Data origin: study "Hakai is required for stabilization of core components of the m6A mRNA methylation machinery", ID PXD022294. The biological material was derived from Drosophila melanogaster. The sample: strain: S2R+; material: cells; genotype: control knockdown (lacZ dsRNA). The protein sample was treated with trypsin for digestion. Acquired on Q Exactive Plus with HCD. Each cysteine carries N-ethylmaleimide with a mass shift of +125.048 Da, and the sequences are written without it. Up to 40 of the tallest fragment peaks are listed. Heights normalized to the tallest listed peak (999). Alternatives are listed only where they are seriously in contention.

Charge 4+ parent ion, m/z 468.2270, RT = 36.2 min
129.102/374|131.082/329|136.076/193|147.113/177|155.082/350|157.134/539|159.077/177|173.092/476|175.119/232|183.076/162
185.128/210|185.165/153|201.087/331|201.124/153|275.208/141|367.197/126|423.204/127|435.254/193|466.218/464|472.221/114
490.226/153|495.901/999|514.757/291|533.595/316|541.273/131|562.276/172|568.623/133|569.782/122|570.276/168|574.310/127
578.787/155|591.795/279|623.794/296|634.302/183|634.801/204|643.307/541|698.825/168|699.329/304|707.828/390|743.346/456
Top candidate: EAALAEEQSNKHQMQR
Match probability: 0.99
Runners-up: none close
Modifications: none
Monoisotopic mass: 1868.8799 Da
Precursor error: -0.5 ppm
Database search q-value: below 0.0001
Organism: Drosophila melanogaster
Order not fixed by the main ion series: E1-A2, S9-K11, Q13-Q15
Peaks accounted for: y1+ +R 175.119, y4+ +QMQ 562.276, y5+ +H 699.329, y8++ +SNK 514.757, y9++ +Q 578.787, y10++ +E 643.307, y11++ +E 707.828, y11+++ 472.221, y12++ +A 743.346, y12+++ 495.901, y13+++ +L 533.595, b2+ +EA 201.087, y9-H2O++ 569.782, y9-NH3++ 570.276, y10-H2O++ 634.302, y11-H2O++ 698.825, b2-H2O+ 183.076, b4-H2O+ 367.197, a2+ 173.092, internal-AL-CO 157.134, internal-AL 185.128, y10-H2O++ isotope 634.801